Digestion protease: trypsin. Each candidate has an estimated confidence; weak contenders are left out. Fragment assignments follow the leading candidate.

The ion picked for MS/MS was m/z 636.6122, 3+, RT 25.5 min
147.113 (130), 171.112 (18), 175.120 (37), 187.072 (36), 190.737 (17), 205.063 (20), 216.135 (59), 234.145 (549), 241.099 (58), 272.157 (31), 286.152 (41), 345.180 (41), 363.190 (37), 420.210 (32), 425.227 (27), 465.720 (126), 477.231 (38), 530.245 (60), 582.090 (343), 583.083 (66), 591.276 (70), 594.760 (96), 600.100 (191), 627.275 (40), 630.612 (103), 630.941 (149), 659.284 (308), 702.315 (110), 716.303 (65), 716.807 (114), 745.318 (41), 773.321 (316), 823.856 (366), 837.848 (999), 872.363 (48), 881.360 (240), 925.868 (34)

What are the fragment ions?
  147.11 y(1) +K
  234.15 y(2) +S
  363.19 y(3) +E
  420.21 y(4) +G
  477.23 y(5) +G
  591.28 y(6) +N
  286.15 b(2) +RE
  465.72 b(7)++
  530.25 b(8)++ +E
  594.76 b(9)++ +E
  659.28 b(10)++ +E
  716.30 b(11)++ +N
  773.32 b(13)++ +GG
  837.85 b(14)++ +E
  881.36 b(15)++ +S
  216.14 y(2)-H2O
  345.18 y(3)-H2O
  702.32 y(7)-H2O
  425.23 b(3)-NH3
  872.36 b(15)-H2O++
  630.61 precursor-H2O+++
  630.94 precursor-NH3+++
  187.07 internal-GE

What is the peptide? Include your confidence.
REREETEEEENGGESK 99%